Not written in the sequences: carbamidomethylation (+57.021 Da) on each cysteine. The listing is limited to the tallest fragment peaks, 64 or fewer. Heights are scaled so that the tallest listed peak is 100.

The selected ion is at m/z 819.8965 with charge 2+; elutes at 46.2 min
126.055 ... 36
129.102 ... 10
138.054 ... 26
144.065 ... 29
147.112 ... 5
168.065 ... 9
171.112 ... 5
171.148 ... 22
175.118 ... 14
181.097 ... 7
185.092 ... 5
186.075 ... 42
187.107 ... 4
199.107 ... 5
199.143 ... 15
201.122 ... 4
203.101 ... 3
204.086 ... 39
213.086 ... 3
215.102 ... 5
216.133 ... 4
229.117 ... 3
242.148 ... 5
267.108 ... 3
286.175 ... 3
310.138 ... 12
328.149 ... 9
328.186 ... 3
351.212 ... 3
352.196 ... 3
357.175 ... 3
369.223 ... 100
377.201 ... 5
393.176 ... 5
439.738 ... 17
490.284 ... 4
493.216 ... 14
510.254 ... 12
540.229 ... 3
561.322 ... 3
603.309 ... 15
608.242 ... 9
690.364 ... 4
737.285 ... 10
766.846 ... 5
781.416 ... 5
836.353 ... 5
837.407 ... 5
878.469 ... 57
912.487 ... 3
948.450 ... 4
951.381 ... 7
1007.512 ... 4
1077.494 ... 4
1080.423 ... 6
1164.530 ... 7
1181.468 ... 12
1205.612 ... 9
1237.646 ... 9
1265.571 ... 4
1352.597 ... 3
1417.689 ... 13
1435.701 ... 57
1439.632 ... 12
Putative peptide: ETPTEPPLSDPPR + O-linked sugar of composition HexNAc1 (+203.079 Da) (site open)
Confidence: very likely
Fragment ions:
126.055 ... 36 ?
129.102 ... 10 ?
138.054 ... 26 HexNAc fragment
144.065 ... 29 HexNAc fragment
147.112 ... 5 ?
168.065 ... 9 HexNAc-2H2O
171.112 ... 5 internal TP-CO
171.148 ... 22 ?
175.118 ... 14 y1
181.097 ... 7 internal TP-H2O
185.092 ... 5 ?
186.075 ... 42 HexNAc-H2O
187.107 ... 4 ?
199.107 ... 5 internal TP
199.143 ... 15 ?
201.122 ... 4 internal LS
203.101 ... 3 a2
204.086 ... 39 HexNAc
213.086 ... 3 b2-H2O
215.102 ... 5 ?
216.133 ... 4 ?
229.117 ... 3 ?
242.148 ... 5 ?
267.108 ... 3 ?
286.175 ... 3 ?
310.138 ... 12 b3-H2O
328.149 ... 9 b3
328.186 ... 3 ?
351.212 ... 3 y3-H2O
352.196 ... 3 y3-NH3
357.175 ... 3 ?
369.223 ... 100 y3
377.201 ... 5 ?
393.176 ... 5 ?
439.738 ... 17 y8^2
490.284 ... 4 ?
493.216 ... 14 ?
510.254 ... 12 internal PPLSD
540.229 ... 3 b5-H2O
561.322 ... 3 ?
603.309 ... 15 y11^2
608.242 ... 9 ?
690.364 ... 4 ?
737.285 ... 10 ?
766.846 ... 5 ?
781.416 ... 5 y7
836.353 ... 5 ?
837.407 ... 5 ?
878.469 ... 57 y8
912.487 ... 3 ?
948.450 ... 4 ?
951.381 ... 7 ?
1007.512 ... 4 y9
1077.494 ... 4 ?
1080.423 ... 6 ?
1164.530 ... 7 b11
1181.468 ... 12 ?
1205.612 ... 9 y11
1237.646 ... 9 ?
1265.571 ... 4 ?
1352.597 ... 3 ?
1417.689 ... 13 ?
1435.701 ... 57 Y0
1439.632 ... 12 ?

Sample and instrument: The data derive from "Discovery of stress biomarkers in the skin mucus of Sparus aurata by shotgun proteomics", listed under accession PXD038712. Organism of origin: Sparus aurata. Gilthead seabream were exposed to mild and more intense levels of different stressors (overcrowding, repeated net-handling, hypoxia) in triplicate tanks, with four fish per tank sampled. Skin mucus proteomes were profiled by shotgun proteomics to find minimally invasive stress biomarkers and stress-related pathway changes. Experimental condition: material: skin mucus; treatment: repeated net-handling. Digestion enzyme: trypsin. Recorded on Q Exactive.